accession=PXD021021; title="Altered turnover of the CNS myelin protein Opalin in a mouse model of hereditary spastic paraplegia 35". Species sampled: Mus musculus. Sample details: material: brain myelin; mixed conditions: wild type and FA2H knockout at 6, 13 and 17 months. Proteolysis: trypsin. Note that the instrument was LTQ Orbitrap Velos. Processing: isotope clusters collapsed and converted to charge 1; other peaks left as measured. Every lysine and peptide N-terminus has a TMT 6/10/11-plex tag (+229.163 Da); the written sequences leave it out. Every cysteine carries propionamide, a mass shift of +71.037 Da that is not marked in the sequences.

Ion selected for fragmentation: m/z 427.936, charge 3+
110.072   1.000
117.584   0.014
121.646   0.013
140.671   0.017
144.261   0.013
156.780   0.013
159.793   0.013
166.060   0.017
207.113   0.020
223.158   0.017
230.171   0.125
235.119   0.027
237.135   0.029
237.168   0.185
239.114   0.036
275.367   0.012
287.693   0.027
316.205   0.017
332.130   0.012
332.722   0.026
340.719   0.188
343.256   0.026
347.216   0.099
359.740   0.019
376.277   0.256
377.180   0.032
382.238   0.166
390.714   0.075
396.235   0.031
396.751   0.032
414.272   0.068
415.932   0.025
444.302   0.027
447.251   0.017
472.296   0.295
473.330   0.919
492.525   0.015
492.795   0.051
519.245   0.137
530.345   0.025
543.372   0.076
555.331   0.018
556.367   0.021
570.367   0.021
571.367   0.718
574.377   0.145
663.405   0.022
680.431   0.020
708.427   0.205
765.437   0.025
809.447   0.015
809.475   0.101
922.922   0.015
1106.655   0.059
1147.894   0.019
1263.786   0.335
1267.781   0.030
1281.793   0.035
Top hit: AIFFTPK
Confidence in the match: 70%
Competing matches: none found
Precursor neutral mass: 1280.786 Da
Fragment ions:
110.072   1.000 "?"
117.584   0.014 "?"
121.646   0.013 "?"
140.671   0.017 "?"
144.261   0.013 "?"
156.780   0.013 "?"
159.793   0.013 "?"
166.060   0.017 "?"
207.113   0.020 "?"
223.158   0.017 "?"
230.171   0.125 "tag ion"
235.119   0.027 "?"
237.135   0.029 "?"
237.168   0.185 "y2 2+"
239.114   0.036 "?"
275.367   0.012 "?"
287.693   0.027 "y3 2+"
316.205   0.017 "?"
332.130   0.012 "?"
332.722   0.026 "?"
340.719   0.188 "?"
343.256   0.026 "?"
347.216   0.099 "?"
359.740   0.019 "?"
376.277   0.256 "y1"
377.180   0.032 "?"
382.238   0.166 "?"
390.714   0.075 "?"
396.235   0.031 "?"
396.751   0.032 "?"
414.272   0.068 "?"
415.932   0.025 "?"
444.302   0.027 "?"
447.251   0.017 "?"
472.296   0.295 "?"
473.330   0.919 "y2"
492.525   0.015 "?"
492.795   0.051 "?"
519.245   0.137 "?"
530.345   0.025 "?"
543.372   0.076 "?"
555.331   0.018 "?"
556.367   0.021 "y3-H2O"
570.367   0.021 "?"
571.367   0.718 "?"
574.377   0.145 "y3"
663.405   0.022 "?"
680.431   0.020 "a4"
708.427   0.205 "b4"
765.437   0.025 "?"
809.447   0.015 "?"
809.475   0.101 "b5"
922.922   0.015 "?"
1106.655   0.059 "?"
1147.894   0.019 "?"
1263.786   0.335 "?"
1267.781   0.030 "?"
1281.793   0.035 "prec"